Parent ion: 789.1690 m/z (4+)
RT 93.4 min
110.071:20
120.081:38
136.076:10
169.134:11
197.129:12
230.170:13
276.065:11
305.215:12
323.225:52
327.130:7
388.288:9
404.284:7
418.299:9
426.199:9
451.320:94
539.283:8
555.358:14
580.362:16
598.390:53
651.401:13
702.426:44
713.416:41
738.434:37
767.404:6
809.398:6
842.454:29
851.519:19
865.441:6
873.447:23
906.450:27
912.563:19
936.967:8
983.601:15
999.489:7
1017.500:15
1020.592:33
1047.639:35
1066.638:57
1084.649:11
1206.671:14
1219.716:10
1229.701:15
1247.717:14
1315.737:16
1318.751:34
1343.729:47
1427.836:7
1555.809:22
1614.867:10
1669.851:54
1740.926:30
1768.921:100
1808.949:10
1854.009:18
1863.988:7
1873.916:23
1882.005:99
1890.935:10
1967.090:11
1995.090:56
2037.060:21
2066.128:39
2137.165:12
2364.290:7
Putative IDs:
1) [+304.2071]-STVLSLDWHPN[+0.9840]NVLLAAGSC[+57.0215]DFK[+304.2071] 70%
2) [+304.2071]-STVLSLDWHPNN[+0.9840]VLLAAGSC[+57.0215]DFK[+304.2071] 25%
Too few site-determining ions to place the modification firmly.
Neutral mass: 3152.647 Da
Fragment matches (top candidate):
451.32: y_1
598.39: y_2
713.42: y_3
873.45: y_4
1017.50: y_6
1020.59: b_7
1206.67: b_8
1343.73: b_9
1555.81: b_11
1669.85: b_12
1768.92: b_13
1882.01: b_14
1995.09: b_15
2066.13: b_16
2137.17: b_17
999.49: y_6-H2O
1863.99: b_14-H2O
1315.74: a_9
1740.93: a_13
1854.01: a_14
1967.09: a_15
276.07: internal-C[+57.0215]D
327.13: internal-PN[+0.9840]N
426.20: internal-PN[+0.9840]NV
539.28: internal-PN[+0.9840]NVL
110.07: imm(H)
120.08: imm(F)
305.22: whole tag

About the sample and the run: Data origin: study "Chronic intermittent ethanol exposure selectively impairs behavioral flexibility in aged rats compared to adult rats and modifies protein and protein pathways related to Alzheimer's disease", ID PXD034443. The sample was sourced from Rattus norvegicus. Experimental condition: material: hippocampus; time: young adult (8 weeks old at start); tmt mix: ethanol gavage and water gavage rats; fraction: 7. The peptides result from digestion with trypsin. Spectra from Q Exactive HF.